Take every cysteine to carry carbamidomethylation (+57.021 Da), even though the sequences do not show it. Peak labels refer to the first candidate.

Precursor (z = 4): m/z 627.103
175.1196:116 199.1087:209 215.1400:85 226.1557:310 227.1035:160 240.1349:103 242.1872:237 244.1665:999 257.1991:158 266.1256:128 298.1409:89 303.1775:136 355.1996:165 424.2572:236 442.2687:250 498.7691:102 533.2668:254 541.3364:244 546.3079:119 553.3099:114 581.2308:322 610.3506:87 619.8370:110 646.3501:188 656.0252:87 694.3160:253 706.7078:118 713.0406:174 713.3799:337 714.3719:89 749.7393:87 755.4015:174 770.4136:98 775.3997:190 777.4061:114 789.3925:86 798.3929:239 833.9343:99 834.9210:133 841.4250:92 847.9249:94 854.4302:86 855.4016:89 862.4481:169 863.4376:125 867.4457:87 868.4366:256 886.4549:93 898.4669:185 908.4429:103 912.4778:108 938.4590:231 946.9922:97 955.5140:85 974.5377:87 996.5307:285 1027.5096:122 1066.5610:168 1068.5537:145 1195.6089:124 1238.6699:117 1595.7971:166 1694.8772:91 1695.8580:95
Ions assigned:
- y2-H2O, 226.1557
- b2, 242.1872
- y2, 244.1665
- internal PEA, 298.1409
- internal KPE, 355.1996
- y4-H2O, 424.2572
- y4, 442.2687
- y5, 541.3364
- internal PEAVR, 553.3099
- b10-H2O(2+), 610.3506
- y7, 713.3799
- y20(3+), 755.4015
- y9, 898.4669
- y17-NH3(2+), 946.9922
- y17(2+), 955.5140
- y10, 1027.5096
- y19(2+), 1068.5537
Peptide: LKKPEAVRWEKLEGQGDVPTPK
Match probability: 0.90
Other possibilities: none
Modifications: none
Molecular formula: C113H185N31O33
Calculated mass: 2504.3751 Da
Matched intensity: 37%
Observed mass: 2504.383 Da

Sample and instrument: Source species: Homo sapiens. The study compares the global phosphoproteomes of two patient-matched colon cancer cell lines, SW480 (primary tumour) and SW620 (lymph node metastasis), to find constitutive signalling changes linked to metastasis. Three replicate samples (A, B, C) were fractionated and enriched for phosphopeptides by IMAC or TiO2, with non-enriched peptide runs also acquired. The protein sample was treated with trypsin for digestion. The experiment used HCD for fragmentation.